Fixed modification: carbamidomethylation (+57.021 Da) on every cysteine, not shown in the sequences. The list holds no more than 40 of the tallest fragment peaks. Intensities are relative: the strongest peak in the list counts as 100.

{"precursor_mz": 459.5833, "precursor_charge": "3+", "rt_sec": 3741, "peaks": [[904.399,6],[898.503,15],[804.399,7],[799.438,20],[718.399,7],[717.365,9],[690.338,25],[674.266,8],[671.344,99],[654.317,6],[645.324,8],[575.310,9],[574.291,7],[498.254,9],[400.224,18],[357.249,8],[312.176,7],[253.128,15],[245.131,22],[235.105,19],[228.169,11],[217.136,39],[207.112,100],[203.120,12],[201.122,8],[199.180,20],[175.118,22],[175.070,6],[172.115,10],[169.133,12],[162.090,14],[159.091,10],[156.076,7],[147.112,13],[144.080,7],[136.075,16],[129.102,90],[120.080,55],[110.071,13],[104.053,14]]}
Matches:
- SFIMVKPDGVQR, 99%
Chemical formula: C61H101N17O17S
Precursor mass error: -0.1 ppm
Source protein: Nucleoside diphosphate kinase (MEDL_55757, A0A8S3ULS9)
Residues: 8-19
Species: Mytilus edulis
Observed mass: 1375.728 Da
Order taken from the database: S1-F2, I3-M4, D8-Q11
Ions assigned:
m/z 104.053: imm(M)
m/z 120.080: imm(F)
m/z 175.118: y1
m/z 207.112: a2
m/z 217.136: int(IM-CO)
m/z 228.169: int(VK)
m/z 235.105: b2
m/z 245.131: int(IM)
m/z 400.224: y7 2+
m/z 574.291: y5
m/z 654.317: y6-NH3
m/z 671.344: y6
m/z 799.438: y7
m/z 898.503: y8

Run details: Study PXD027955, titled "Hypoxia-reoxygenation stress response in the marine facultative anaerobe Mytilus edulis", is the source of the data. This one is from Mytilus edulis. Recorded for this sample: material: digestive gland mitochondria; extract: phosphoprotein enrichment; treatment: hypoxia-reoxygenation (10 min anoxia, 15 min reoxygenation). The proteins underwent trypsin digestion. Instrument used: Q Exactive.